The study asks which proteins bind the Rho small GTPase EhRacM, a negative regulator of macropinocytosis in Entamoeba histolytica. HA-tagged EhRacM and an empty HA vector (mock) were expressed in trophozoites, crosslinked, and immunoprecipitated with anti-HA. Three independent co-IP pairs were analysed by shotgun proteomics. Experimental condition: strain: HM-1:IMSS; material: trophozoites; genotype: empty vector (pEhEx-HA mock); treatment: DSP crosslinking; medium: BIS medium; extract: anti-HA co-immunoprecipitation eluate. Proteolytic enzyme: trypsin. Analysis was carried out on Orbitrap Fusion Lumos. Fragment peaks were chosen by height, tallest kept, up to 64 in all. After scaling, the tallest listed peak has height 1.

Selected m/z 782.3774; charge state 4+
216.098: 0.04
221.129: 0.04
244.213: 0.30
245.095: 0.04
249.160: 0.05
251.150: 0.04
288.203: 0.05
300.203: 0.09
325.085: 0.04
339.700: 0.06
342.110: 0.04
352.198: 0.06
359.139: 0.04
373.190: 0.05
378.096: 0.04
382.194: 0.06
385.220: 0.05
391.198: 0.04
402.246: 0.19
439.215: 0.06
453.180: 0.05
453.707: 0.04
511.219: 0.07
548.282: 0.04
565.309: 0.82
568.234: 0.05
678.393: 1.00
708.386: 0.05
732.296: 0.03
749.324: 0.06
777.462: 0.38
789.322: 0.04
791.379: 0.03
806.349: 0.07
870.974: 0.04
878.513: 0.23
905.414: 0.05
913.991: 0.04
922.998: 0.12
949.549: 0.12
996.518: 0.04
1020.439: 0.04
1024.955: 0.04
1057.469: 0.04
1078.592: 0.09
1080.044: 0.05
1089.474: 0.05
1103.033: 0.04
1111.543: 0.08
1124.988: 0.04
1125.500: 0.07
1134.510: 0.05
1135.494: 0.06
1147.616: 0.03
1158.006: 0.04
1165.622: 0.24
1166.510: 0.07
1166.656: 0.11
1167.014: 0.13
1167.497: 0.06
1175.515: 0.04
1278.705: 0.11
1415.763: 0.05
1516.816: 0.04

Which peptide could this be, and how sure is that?
NPM(+15.99)KFDGVDDM(+15.99)SQLTHLSEATVLYNLR
Assignment confidence: 0.99
Other candidates: none

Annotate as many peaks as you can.
216.098: int. SQ | 245.095: int. PM(+15.99) | 251.150: int. HL | 288.203: y2 | 339.700: y5^2+ | 342.110: b3-NH3 | 352.198: int. LTH | 359.139: b3 | 373.190: int. PM(+15.99)K | 378.096: int. DDM(+15.99) | 385.220: y3-NH3 | 391.198: int. KFD | 402.246: y3 | 548.282: y4-NH3 | 565.309: y4 | 568.234: b10^2+ | 678.393: y5 | 708.386: y12^2+ | 732.296: b6-NH3 | 749.324: b6 | 777.462: y6 | 789.322: b7-NH3 | 806.349: b7 | 870.974: y15-NH3^2+ | 878.513: y7 | 905.414: b8 | 913.991: y16-H2O^2+ | 922.998: y16^2+ | 949.549: y8 | 996.518: y17^2+ | 1020.439: b9 | 1024.955: b18^2+ | 1078.592: y9 | 1089.474: b19^2+ | 1103.033: y19-NH3^2+ | 1111.543: y19^2+ | 1124.988: b20^2+ | 1125.500: b20^2+ M+1 | 1147.616: y10-H2O | 1165.622: y10 | 1166.510: b21-H2O^2+ | 1167.014: b21-NH3^2+ | 1175.515: b21^2+ | 1278.705: y11 | 1415.763: y12 | 1516.816: y13

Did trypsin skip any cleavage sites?
1 missed, following K4.

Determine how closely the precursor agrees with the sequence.
The calculated m/z is 782.3772, so the error is +0.2 ppm.

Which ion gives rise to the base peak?
It is y5 at m/z 678.393: the last 5 residues (LYNLR), charge 1+.

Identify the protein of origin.
Myosin heavy chain (EHI_110180, C4LU72), residues 95 to 121.